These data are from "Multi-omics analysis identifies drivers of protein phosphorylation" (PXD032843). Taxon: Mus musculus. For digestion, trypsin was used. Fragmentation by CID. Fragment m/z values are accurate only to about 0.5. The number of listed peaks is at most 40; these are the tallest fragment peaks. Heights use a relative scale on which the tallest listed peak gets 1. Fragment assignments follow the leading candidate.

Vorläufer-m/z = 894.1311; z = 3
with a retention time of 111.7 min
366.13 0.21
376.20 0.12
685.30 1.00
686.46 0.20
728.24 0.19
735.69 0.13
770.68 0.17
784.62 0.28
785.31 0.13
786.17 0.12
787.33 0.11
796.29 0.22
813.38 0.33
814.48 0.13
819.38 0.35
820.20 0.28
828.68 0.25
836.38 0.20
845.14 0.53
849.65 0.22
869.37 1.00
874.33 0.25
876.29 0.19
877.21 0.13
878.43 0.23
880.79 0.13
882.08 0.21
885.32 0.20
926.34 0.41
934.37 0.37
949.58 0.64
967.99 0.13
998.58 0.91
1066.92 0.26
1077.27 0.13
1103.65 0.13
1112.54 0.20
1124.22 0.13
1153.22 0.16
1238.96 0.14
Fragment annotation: 376.20 is y1 +K[TMT6plex], 685.30 is y4 +PIV, 813.38 is y5 +Q, 926.34 is y6 +I, 1112.54 is y8 +SV, 874.33 is b6, 728.24 is b12²⁺, 784.62 is b13²⁺ +L, 934.37 is b16²⁺ +SVI, 998.58 is b17²⁺ +Q, 1103.65 is b19²⁺ +PI, 1153.22 is b20²⁺ +V, 796.29 is y5-NH3, 735.69 is b13-H3PO4²⁺, 819.38 is b14-H2O²⁺, 885.32 is b16-H3PO4²⁺, 949.58 is b17-H3PO4²⁺, 828.68 is b14²⁺ or b15-H3PO4²⁺, 686.46 is y4+i, 814.48 is y5+i
Assignment: [TMT6plex]-STSS[Phospho]AMGGSHQDLSVIQPIVK[TMT6plex]
Certainty: 25%
Other possibilities: [TMT6plex]-STS[Phospho]SAMGGSHQDLSVIQPIVK[TMT6plex] [25%]; [TMT6plex]-S[Phospho]TSSAMGGSHQDLSVIQPIVK[TMT6plex] [15%]; [TMT6plex]-ST[Phospho]SSAMGGSHQDLSVIQPIVK[TMT6plex] [10%]; something unlisted [25%]
The fragments leave the site open.
Precursor neutral mass: 2679.371 Da